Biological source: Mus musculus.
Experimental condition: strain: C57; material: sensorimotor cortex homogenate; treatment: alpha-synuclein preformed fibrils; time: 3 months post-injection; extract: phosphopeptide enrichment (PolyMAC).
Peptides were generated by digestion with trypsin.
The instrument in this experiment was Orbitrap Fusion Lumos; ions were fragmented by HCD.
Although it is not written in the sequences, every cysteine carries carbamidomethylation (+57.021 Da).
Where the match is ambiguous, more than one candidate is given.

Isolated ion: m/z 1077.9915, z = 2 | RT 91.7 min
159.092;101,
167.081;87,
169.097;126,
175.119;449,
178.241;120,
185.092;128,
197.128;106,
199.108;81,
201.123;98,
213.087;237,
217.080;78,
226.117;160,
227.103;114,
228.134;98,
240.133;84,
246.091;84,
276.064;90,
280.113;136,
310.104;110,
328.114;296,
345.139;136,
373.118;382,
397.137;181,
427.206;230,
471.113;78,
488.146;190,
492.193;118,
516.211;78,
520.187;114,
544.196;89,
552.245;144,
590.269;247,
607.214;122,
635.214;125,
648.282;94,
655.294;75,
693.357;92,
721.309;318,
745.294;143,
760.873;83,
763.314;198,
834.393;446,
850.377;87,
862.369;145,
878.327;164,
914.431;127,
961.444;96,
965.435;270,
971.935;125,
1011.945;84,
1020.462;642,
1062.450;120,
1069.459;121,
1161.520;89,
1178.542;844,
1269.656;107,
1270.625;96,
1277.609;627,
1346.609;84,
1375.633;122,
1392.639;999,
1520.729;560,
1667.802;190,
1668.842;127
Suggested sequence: DPDCFKVVVNM[Oxidation]LMYHDR
P(correct): 75%
Measured neutral mass: 2153.968 Da
Marked peaks: 175.119 is y1+, 185.092 is a2+, 213.087 is b2+, 310.104 is b3-H2O+, 328.114 is b3+, 373.118 is internal PDC, 427.206 is y3+, 488.146 is b4+, 520.187 is internal PDCF, 590.269 is y4+, 607.214 is a5+, 635.214 is b5+, 648.282 is internal PDCFK, 721.309 is y5+, 745.294 is b6-H2O+, 763.314 is b6+, 834.393 is y6+, 862.369 is b7+, 914.431 is y14++, 961.444 is b8+